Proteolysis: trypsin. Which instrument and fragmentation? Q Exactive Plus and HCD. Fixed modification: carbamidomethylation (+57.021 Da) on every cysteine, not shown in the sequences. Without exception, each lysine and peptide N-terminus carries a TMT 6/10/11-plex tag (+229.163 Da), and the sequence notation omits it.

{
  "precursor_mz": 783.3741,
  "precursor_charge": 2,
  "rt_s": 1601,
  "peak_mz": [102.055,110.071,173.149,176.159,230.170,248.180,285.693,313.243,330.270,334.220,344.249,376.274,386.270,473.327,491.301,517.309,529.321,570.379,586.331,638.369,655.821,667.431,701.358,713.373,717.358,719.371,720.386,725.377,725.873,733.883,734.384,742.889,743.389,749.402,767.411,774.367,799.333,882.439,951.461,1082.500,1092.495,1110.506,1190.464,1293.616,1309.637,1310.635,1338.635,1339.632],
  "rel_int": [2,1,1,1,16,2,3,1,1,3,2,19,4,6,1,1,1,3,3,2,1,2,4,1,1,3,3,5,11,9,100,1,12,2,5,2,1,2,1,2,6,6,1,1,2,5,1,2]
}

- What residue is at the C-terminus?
  The residue is lysine (K).

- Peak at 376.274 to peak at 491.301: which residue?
  Gap: 115.027 | Match: aspartate (D) | Residue mass: 115.027

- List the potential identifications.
  RMS[Phospho]DEFDK (almost certain, 99%)

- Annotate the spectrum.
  {"102.055": "imm E", "230.170": "whole tag", "376.274": "y1", "386.270": "b1", "491.301": "y2", "517.309": "b2", "586.331": "b3-H3PO4", "638.369": "y3", "701.358": "b4-H3PO4", "734.384": "p-H3PO4++", "749.402": "y4-H2O", "767.411": "y4", "774.367": "p-H2O++", "799.333": "b4", "882.439": "y5", "951.461": "y6-H3PO4", "1082.500": "y7-H3PO4", "1092.495": "b7-H3PO4", "1190.464": "b7"}

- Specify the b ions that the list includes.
  b1, b2, b4 and b7.